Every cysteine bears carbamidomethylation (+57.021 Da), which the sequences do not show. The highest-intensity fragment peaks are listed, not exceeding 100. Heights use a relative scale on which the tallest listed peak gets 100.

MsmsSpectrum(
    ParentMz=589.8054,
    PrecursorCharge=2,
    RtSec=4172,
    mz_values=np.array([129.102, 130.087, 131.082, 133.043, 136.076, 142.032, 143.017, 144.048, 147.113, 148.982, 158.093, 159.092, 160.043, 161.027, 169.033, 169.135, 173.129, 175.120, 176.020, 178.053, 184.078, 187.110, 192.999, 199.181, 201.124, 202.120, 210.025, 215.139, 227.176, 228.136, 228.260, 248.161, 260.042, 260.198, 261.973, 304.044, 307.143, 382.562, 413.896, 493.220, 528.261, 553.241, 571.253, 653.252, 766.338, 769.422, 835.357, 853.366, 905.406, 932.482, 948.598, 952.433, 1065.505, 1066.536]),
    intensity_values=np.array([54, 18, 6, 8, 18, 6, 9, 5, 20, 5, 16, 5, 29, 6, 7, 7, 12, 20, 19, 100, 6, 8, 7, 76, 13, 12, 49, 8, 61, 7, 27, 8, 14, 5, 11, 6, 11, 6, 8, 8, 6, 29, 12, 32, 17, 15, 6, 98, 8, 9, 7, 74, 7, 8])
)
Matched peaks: 175.120 -> y1; 493.220 -> y4; 653.252 -> y5; 766.338 -> y6; 853.366 -> y7; 952.433 -> y8; 1065.505 -> y9; 227.176 -> b2; 158.093 -> y1-NH3; 835.357 -> y7-H2O; 199.181 -> a2; 133.043 -> imm. C(cam)
Peptide call: LLVSLCCASR (confidence 99%)
Modifications: only the fixed ones
Molecular formula: C48H87N15O15S2
Share of listed intensity explained: 40%
Bonds covered: 7 of 9
Neutral mass: 1177.596 Da
Order not shown by the fragments: C7-S9

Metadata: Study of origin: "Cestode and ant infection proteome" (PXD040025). The sample comes from Temnothorax nylanderi. The study asks how the cestode Anomotaenia brevis changes its ant intermediate host Temnothorax nylanderi, which lives longer and changes behaviour and colour when infected. Haemolymph proteomes of infected ants and uninfected ants were compared to find parasite-secreted proteins and shifts in host proteins. The protease here was trypsin. The instrument in this experiment was Q Exactive HF; ions were fragmented by HCD.